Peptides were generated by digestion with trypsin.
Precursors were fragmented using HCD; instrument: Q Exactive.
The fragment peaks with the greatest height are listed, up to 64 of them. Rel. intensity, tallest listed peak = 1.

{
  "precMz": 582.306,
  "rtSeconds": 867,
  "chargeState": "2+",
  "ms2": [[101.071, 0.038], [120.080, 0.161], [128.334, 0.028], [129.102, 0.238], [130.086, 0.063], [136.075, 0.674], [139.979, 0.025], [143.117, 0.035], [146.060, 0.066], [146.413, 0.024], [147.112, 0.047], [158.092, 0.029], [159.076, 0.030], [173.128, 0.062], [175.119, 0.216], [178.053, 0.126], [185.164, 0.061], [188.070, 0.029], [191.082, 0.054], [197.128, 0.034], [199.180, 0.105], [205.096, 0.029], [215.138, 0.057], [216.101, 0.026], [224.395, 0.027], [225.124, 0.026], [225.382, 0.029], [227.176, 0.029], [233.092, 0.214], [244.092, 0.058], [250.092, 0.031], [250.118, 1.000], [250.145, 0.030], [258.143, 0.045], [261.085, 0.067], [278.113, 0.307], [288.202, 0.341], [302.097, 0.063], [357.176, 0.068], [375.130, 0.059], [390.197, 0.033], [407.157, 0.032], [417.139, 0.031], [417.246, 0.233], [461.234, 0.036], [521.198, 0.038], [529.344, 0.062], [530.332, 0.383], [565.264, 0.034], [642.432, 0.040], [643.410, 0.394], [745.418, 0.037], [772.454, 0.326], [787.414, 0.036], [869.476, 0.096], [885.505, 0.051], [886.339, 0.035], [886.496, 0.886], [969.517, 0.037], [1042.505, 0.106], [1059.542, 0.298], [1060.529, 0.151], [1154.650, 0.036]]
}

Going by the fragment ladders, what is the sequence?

Charge 2+ and m/z 582.306 put the neutral mass of the precursor at 1162.597 Da.

Take water plus a proton (19.018) as the start and read the y series from the C-terminus:
y1 175.119: +156.101 = R
y2 288.202: +113.083 = L/I
y3 417.246: +129.044 = a gap consistent with E
y4 530.332: +113.086 = L/I
y5 643.410: +113.078 = L/I
y6 772.454: +129.044 = E
y7 886.496: +114.042 = N
Mass difference, last y ion to MH+: 277.11 = a gap that may be N + Y (this step gives no order)

b ladder, read from the N-terminal end, beginning with a proton (1.007):
b2 278.113: +277.106 = a gap that may be N + Y (this step gives no order)
b4 521.198: +243.085 = a gap that may be D + Q, or E + N, or G + W (this step gives no order)

That gives [277.106]NELL[129.044]LR; these steps do not settle the rest. Leu and Ile weigh the same, so both are written L.

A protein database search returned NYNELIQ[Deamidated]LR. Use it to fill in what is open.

277.106 Da is NY, whose residues add up to 277.106.
129.044 Da is Q[Deamidated], whose residues add up to 129.043.
The whole peptide comes to 1162.598 Da, against 1162.597 measured.

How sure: 0.99
Assignments: 250.118: a2 | 886.496: y7 | 136.075: Y immonium | 643.410: y5 | 530.332: y4 | 288.202: y2 | 772.454: y6 | 278.113: b2 | 417.246: y3 | 175.119: y1 | 199.180: internal-LI-CO | 869.476: y7-NH3 | 357.176: internal-NEL | 261.085: b2-NH3 | 375.130: b3-NH3 | 244.092: internal-NE | 521.198: b4 | 407.157: internal-YNE | 158.092: y1-NH3 | 227.176: internal-LI